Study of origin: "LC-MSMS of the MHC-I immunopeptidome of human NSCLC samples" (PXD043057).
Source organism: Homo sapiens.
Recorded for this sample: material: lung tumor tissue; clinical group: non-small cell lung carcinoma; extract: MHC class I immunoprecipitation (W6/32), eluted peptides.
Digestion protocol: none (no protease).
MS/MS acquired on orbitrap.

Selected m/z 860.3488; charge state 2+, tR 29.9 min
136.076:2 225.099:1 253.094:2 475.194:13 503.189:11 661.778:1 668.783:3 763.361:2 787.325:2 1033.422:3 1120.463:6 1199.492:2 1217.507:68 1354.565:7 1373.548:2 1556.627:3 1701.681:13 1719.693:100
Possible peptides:
  YSDHPSGGSYRDSYE (0.90)
Modified residues: none | Formula: C73H98N20O29 | Mass error: +1.3 ppm | Share of listed intensity explained: 93% | Measured neutral mass: 1718.683 Da | Order taken from the database: S2-D3, G7-D12, S13-E15
Fragment ions: 136.076 [imm. Y], 225.099 [DH-CO internal], 253.094 [DH internal], 475.194 [a4], 503.189 [b4], 661.778 [b12²⁺], 668.783 [y12-H2O²⁺], 1033.422 [y9], 1120.463 [y10], 1199.492 [y11-H2O], 1217.507 [y11], 1354.565 [y12], 1556.627 [y14], 1719.693 [parent]